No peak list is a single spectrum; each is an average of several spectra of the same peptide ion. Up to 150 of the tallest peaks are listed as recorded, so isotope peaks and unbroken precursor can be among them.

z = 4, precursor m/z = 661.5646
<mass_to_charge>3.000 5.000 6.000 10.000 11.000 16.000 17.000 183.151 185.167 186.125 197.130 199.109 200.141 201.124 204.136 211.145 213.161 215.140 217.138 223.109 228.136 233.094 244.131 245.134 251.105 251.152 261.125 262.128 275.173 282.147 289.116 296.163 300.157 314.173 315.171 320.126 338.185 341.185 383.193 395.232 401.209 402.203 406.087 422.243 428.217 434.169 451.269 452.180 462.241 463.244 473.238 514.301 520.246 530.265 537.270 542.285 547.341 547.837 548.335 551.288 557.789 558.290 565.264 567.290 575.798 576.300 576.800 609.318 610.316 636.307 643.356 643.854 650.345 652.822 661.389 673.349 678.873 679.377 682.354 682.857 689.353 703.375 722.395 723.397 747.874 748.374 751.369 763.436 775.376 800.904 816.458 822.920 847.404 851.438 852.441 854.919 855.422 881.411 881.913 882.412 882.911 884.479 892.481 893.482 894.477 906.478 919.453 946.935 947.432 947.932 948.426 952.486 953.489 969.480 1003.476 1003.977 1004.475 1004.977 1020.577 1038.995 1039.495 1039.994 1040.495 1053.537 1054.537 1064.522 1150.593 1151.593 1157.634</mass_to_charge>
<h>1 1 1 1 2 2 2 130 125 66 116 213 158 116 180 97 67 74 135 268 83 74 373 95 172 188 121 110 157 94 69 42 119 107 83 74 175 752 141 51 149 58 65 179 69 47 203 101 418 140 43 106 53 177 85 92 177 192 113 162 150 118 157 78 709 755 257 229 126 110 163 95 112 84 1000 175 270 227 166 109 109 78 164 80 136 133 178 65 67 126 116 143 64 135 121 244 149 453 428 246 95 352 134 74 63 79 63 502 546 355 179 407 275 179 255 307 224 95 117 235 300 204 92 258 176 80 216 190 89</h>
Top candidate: YSSNIALMCGSGCAGAHKELVEFAGK (confidence 99%)
Molecular formula: C113H179N31O36S3
Matched intensity: 15%
Protein match: Pyruvate dehydrogenase [ubiquinone] (poxB, P07003)
Location: 200-225
Species: Escherichia coli
Labelled peaks: 678.873 y13^2 | 223.109 a2 | 679.377 y13^2 13C | 204.136 y2 | 422.243 y4 | 251.105 b2 | 643.356 y12^2 | 551.288 y5 | 275.173 y3 | 565.264 b5 | 892.481 y8 | 1020.577 y9 | 650.345 y6 | 636.307 b6 | 452.180 b4 | 643.854 y12^2 13C | 1157.634 y10 | 537.270 a5 | 320.126 b3-H2O | 893.482 y8 13C | 233.094 b2-H2O | 186.125 y2-H2O | 763.436 y7 | 894.477 y8 13C2 | 434.169 b4-H2O

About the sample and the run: Species sampled: Escherichia coli. Fragmentation type: HCD.